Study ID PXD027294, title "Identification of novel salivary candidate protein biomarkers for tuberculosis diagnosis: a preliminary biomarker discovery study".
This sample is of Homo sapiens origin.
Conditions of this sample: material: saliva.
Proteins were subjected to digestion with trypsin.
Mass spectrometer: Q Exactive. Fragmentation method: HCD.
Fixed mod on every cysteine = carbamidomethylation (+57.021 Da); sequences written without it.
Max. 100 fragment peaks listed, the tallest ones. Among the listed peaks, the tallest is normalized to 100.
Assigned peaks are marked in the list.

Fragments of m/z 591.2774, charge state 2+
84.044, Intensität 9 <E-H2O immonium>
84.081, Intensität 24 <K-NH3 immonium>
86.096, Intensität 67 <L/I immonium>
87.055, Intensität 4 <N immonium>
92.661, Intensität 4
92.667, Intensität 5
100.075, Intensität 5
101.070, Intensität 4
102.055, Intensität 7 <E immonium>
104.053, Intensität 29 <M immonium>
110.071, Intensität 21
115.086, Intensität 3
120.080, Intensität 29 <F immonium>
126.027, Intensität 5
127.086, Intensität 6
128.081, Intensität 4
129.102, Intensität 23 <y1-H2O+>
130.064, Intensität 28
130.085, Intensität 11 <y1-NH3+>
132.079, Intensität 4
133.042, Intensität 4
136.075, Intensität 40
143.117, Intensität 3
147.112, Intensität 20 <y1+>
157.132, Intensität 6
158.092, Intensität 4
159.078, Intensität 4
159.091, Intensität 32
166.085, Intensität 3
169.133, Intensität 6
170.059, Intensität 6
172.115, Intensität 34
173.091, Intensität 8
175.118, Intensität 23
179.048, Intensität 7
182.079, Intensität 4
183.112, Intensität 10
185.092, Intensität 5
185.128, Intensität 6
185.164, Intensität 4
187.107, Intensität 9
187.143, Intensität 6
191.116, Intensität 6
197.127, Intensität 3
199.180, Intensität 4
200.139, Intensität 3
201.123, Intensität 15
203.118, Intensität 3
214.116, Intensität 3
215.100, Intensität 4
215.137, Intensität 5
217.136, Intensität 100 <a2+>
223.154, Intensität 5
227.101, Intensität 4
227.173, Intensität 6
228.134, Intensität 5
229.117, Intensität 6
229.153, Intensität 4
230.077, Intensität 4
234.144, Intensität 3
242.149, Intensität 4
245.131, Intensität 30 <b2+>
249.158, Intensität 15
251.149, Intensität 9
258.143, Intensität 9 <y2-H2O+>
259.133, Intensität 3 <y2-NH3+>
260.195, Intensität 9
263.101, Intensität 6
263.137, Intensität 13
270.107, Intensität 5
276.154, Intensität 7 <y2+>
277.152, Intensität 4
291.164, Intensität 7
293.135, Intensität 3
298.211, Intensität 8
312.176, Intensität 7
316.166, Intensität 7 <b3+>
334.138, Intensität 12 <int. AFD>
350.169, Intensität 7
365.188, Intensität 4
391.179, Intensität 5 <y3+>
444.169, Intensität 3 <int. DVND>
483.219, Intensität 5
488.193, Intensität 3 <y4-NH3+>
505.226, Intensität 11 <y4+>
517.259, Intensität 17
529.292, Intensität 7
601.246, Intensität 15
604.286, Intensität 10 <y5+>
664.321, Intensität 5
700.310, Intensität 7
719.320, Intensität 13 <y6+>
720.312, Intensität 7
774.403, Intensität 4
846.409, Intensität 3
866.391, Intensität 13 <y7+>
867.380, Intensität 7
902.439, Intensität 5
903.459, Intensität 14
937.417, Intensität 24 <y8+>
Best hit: MLAFDVNDEK (0.99)
Modified residues: none
Formula: C51H80N12O18S
Calculated monoisotopic mass: 1180.5434 Da
Precursor mass error: -2.7 ppm
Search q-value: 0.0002
Taxon: Homo sapiens
Measured neutral mass: 1180.540 Da
Specificity: one end was not made by the enzyme
Order taken from the database: M1-L2